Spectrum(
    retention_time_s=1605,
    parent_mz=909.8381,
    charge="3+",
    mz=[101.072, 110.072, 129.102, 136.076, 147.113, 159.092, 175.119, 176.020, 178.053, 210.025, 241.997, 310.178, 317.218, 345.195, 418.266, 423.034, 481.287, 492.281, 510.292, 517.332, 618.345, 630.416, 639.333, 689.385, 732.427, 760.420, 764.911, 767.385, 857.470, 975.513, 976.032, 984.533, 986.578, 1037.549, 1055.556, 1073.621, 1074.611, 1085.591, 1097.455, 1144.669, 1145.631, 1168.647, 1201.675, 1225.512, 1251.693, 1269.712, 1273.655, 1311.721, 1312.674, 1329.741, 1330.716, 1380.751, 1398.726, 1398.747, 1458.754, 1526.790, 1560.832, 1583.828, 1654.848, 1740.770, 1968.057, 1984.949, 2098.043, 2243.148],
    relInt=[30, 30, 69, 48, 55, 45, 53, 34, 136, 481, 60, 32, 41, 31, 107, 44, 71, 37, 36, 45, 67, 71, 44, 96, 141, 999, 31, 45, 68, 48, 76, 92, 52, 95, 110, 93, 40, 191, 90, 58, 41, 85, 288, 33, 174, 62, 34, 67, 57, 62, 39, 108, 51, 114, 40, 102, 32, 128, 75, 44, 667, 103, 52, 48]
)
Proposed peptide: RNPIHAAPPTLTEQGASDQILVTGIK
Confidence: 0.90
Modified residues: none; Chemical formula: C119H199N35O38; Precursor mass error: +7.7 ppm; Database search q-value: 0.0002; Protein match: ATP synthase subunit beta (ACA1_367940, L8GXZ0); Species: Acanthamoeba castellanii
Fragment assignments: 760.420 (b7); 1968.057 (y19); 1201.675 (y12); 1251.693 (b12-H2O); 732.427 (a7); 1583.828 (b15); 1398.747 (b13); 1055.556 (b10); 1380.751 (b13-H2O); 418.266 (y4); 1984.949 (b19); 1526.790 (b14); 689.385 (b6); 1037.549 (b10-H2O); 1073.621 (y10); 984.533 (y19 2+); 1168.647 (b11); 976.032 (y19-NH3 2+); 1654.848 (b16); 481.287 (b4); 630.416 (y6); 129.102 (y1-H2O); 857.470 (b8); 618.345 (b5); 1311.721 (y13-H2O); 1269.712 (b12); 1329.741 (y13); 1144.669 (y11); 147.113 (y1); 986.578 (y9); 2098.043 (b20); 975.513 (y19-H2O 2+); 517.332 (y5); 639.333 (int. PPTLTE); 317.218 (y3); 1458.754 (y14); 510.292 (int. PPTLT); 345.195 (b6 2+); 101.072 (Q immonium); 110.072 (H immonium)

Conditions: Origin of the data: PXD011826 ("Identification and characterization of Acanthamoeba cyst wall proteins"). Source species: Acanthamoeba castellanii str. Neff. Recorded for this sample: strain: Neff; material: purified mature cyst walls. Proteins were proteolysed with trypsin.